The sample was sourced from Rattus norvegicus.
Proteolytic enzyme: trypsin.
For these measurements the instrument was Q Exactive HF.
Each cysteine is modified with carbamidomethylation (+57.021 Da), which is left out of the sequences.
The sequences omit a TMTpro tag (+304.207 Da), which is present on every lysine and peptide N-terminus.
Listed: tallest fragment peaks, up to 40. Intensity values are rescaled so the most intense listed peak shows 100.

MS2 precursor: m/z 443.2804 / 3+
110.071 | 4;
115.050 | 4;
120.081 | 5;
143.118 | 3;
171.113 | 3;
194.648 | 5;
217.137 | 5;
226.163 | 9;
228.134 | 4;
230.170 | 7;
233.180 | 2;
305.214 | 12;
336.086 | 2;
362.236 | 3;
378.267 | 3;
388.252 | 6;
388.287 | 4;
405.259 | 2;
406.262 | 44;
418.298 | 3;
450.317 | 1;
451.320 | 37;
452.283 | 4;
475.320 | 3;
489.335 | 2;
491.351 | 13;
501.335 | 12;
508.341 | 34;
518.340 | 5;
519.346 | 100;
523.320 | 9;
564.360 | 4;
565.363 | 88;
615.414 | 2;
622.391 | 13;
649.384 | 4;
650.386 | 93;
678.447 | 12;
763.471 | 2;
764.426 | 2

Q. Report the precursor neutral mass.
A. 1326.819 Da = 3 × (m/z − 1.00728).

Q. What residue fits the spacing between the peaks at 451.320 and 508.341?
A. The match is glycine (G): gap 57.021, residue mass 57.021.

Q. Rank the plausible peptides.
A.
- TIMIGGK: 90%
- TLMLGGK: 5%
The I/L forms fit the peaks equally well.

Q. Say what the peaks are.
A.
- internal-GG, 115.050
- internal-IG-CO, 143.118
- internal-IG, 171.113
- y1²⁺, 226.163
- internal-IGG, 228.134
- intact tag, 305.214
- a1, 378.267
- b1, 406.262
- y1, 451.320
- a2, 491.351
- b2-H2O, 501.335
- y2, 508.341
- b2, 519.346
- y3, 565.363
- a3, 622.391
- b3, 650.386
- y4, 678.447
- b4, 763.471

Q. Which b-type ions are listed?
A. b1, b2, b3 and b4.

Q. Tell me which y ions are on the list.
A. y1, y2, y3 and y4.